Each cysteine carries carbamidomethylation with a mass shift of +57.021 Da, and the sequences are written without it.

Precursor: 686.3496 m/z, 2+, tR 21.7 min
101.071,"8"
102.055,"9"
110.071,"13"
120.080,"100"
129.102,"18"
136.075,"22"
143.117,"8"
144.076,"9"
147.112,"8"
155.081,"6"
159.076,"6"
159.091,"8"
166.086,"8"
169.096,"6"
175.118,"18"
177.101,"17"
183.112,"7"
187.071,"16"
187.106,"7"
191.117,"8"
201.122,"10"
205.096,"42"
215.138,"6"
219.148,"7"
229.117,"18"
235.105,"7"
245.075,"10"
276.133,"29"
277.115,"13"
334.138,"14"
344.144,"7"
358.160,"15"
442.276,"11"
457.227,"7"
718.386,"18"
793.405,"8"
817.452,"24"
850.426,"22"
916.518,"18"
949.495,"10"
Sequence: GFAFVGPSFTDVK (confidence 99%)
Modified residues: none; Monoisotopic mass: 1370.6871 Da; Bond coverage: 6 of 12; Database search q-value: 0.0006; Order not shown by the fragments: G1-F2, P7-V12
Annotation:
101.071,"8" (unassigned)
102.055,"9" (unassigned)
110.071,"13" (unassigned)
120.080,"100" (immonium F)
129.102,"18" (y1-18)
136.075,"22" (unassigned)
143.117,"8" (unassigned)
144.076,"9" (unassigned)
147.112,"8" (y1)
155.081,"6" (unassigned)
159.076,"6" (unassigned)
159.091,"8" (unassigned)
166.086,"8" (unassigned)
169.096,"6" (unassigned)
175.118,"18" (unassigned)
177.101,"17" (a2)
183.112,"7" (unassigned)
187.071,"16" (unassigned)
187.106,"7" (unassigned)
191.117,"8" (unassigned)
201.122,"10" (unassigned)
205.096,"42" (b2)
215.138,"6" (unassigned)
219.148,"7" (unassigned)
229.117,"18" (unassigned)
235.105,"7" (unassigned)
245.075,"10" (unassigned)
276.133,"29" (b3)
277.115,"13" (unassigned)
334.138,"14" (unassigned)
344.144,"7" (unassigned)
358.160,"15" (unassigned)
442.276,"11" (unassigned)
457.227,"7" (unassigned)
718.386,"18" (unassigned)
793.405,"8" (y7)
817.452,"24" (unassigned)
850.426,"22" (y8)
916.518,"18" (unassigned)
949.495,"10" (y9)
Further peaks fit a co-eluting peptide: IDEVVVFEPLGR, 2+, precursor 686.88. Ions: y1 175.12, b2 229.12, b3 358.16, y4 442.28, b4 457.23, y6 718.39, y7 817.45, y8 916.52

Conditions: enzyme=trypsin. The peptide ions were fragmented by HCD; the mass spectrometer was Q Exactive HF.